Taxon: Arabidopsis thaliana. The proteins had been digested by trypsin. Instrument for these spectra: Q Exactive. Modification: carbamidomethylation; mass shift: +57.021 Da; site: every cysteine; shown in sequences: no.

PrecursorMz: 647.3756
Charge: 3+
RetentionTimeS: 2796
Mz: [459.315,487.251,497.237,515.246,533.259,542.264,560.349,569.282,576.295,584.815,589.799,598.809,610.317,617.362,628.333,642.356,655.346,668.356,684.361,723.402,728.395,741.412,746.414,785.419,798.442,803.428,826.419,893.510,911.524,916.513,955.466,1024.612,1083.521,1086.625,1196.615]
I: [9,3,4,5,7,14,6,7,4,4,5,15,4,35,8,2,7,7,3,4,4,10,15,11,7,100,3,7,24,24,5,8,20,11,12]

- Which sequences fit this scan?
  VGTEQILLGLIGEGTGIAAK (0.99)

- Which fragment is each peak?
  {"487.251": "a_5", "497.237": "b_5-18", "515.246": "b_5", "560.349": "y_6", "610.317": "b_6-18", "617.362": "y_7", "628.333": "b_6", "723.402": "b_7-18", "728.395": "y_8-18", "741.412": "b_7", "746.414": "y_8", "785.419": "y_9-18", "803.428": "y_9", "893.510": "b_9-18", "911.524": "b_9", "916.513": "y_10", "1024.612": "b_10", "1086.625": "y_12"}

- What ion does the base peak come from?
  At m/z 803.428: y_9, corresponding to the last 9 residues (GEGTGIAAK), charge 1+.

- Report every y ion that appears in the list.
  y6, y7, y8, y9, y10 and y12.

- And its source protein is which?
  Chaperone protein ClpC1, chloroplastic (CLPC1, Q9FI56), residues 121 to 140 (other genes whose proteins hold it: 4).

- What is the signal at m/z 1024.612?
  The ion at m/z 1024.612 is b_10, corresponding to the first 10 residues (VGTEQILLGL), charge 1+.